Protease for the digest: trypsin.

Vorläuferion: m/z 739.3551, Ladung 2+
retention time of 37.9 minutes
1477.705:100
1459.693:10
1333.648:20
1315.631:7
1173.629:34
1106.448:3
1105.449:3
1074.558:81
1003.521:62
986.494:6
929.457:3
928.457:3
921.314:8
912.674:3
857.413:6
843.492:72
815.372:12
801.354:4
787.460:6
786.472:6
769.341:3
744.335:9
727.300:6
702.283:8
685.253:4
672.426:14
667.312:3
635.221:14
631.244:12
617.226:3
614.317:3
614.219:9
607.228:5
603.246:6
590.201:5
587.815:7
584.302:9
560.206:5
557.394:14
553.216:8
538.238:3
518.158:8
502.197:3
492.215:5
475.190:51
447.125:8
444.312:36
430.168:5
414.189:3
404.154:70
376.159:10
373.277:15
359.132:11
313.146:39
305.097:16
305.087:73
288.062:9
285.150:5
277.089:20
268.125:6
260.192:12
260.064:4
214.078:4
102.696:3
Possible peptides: {"[Carbamidomethyl]-SC[Carbamidomethyl]VAC[Carbamidomethyl]GNDIALIK": "fairly confident"}
Mods: carbamidomethylation on the N-terminus, carbamidomethylation on C2 and carbamidomethylation on C5
Formula: C60H104N18O21S2
Calculated mass: 1476.7065 Da
Measured neutral mass: 1476.696 Da
Residues whose order the peaks leave open: I12-K13
Matched peaks: [(1477.705, "p"), (1074.558, "y10"), (305.087, "b2"), (843.492, "y8"), (404.154, "b3"), (1003.521, "y9"), (475.190, "b4"), (444.312, "y4"), (1173.629, "y11"), (277.089, "a2"), (1333.648, "y12"), (373.277, "y3"), (557.394, "y5"), (635.221, "b5"), (672.426, "y6"), (260.192, "y2"), (376.159, "a3"), (447.125, "int. C[Carbamidomethyl]GND"), (921.314, "b8"), (1315.631, "y12-H2O"), (786.472, "y7"), (986.494, "y9-NH3"), (607.228, "a5"), (617.226, "b5-H2O"), (1106.448, "b10+i"), (1105.449, "b10")]